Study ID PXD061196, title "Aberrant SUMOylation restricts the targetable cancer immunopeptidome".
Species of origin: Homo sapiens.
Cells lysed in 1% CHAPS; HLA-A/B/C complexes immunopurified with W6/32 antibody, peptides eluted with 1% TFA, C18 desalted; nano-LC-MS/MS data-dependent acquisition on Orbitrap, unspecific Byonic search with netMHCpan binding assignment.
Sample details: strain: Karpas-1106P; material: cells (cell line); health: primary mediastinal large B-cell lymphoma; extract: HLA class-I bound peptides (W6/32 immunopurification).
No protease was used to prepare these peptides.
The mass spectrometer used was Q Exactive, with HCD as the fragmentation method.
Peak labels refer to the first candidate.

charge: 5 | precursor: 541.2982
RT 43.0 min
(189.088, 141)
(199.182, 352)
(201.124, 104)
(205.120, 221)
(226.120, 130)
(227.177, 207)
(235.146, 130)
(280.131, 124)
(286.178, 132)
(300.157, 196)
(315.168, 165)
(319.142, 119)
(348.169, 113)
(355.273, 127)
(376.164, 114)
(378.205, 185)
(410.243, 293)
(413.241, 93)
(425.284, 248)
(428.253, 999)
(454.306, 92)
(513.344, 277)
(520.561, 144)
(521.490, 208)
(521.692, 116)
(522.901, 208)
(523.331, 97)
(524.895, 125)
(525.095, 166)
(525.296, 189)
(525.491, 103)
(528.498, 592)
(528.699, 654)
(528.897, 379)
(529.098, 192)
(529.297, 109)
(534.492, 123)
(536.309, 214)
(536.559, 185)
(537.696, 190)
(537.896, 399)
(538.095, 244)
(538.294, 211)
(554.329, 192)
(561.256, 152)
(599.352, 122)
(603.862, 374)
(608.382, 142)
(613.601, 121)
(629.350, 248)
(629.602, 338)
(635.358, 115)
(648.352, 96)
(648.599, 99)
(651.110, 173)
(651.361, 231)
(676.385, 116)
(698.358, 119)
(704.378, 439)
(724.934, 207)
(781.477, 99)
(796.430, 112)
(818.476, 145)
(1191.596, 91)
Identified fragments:
- 608.382: y5
- 425.284: y7(2+) +LK
- 554.329: y9(2+) +EE
- 603.862: y10(2+) +V
- 724.934: y12(2+) +NK
- 781.477: y13(2+) +I
- 599.352: y15(3+) +AY
- 189.088: b2 +TS
- 561.256: b5 +KED
- 300.157: b3-NH3
- 528.498: precursor-CH4SO(5+)
- 537.696: precursor-H2O(5+)
- 537.896: precursor-NH3(5+)
- 528.699: precursor-CH4SO(5+) M+1
- 528.897: precursor-CH4SO(5+) M+2
- 529.098: precursor-CH4SO(5+) M+3
- 538.095: precursor-NH3(5+) M+1
- 538.294: precursor-NH3(5+) M+2
Interpretation: TSKEDAM[Oxidation]KAYINKVEELKKKYGI
Probability: 90%
Other candidates: n/a
Modified residues: oxidation on M7
Elemental formula: C120H200N30O38S
Error: +6.9 ppm
Matched intensity: 36%
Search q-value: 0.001
Precursor neutral mass: 2701.455 Da
Order not shown by the fragments: T1-S2, K3-D5, A6-K8, A9-Y10, N12-K13, L17-K18, K19-I23